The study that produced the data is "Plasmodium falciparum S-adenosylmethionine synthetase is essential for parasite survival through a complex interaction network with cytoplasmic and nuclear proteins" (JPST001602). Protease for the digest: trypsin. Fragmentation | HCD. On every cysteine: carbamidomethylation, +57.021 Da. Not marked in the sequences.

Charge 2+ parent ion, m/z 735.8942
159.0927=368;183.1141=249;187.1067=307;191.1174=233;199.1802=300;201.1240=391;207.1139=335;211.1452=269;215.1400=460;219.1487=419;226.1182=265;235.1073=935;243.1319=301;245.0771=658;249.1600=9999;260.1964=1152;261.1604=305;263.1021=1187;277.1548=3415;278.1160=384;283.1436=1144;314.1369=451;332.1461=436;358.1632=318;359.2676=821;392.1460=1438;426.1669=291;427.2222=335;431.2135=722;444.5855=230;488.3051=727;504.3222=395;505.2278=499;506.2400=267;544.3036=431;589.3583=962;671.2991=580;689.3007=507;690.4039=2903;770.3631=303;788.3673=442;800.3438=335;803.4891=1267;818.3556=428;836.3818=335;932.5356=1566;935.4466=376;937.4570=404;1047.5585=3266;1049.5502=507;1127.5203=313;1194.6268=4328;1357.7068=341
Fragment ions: 260.20 y2; 359.27 y3; 488.31 y4; 589.36 y5; 690.40 y6; 803.49 y7; 932.54 y8; 1047.56 y9; 1194.63 y10; 1357.71 y11; 277.15 b2; 249.16 a2; 215.14 internal IT; 235.11 internal FD-CO; 243.13 internal EI; 245.08 internal DE; 263.10 internal FD; 314.14 internal TTE-H2O; 332.15 internal TTE; 358.16 internal DEI; 392.15 internal FDE; 426.17 internal YFD; 431.21 internal TTEV; 505.23 internal FDEI
Peptide: LYFDEITTEVIK [confident]
Chemical formula: C69H107N13O22
Theoretical neutral mass: 1469.7654 Da
Error: +5.8 ppm
Explained intensity: 78%
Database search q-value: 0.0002
Observed mass: 1469.774 Da
Stretches of unproven order: I11-K12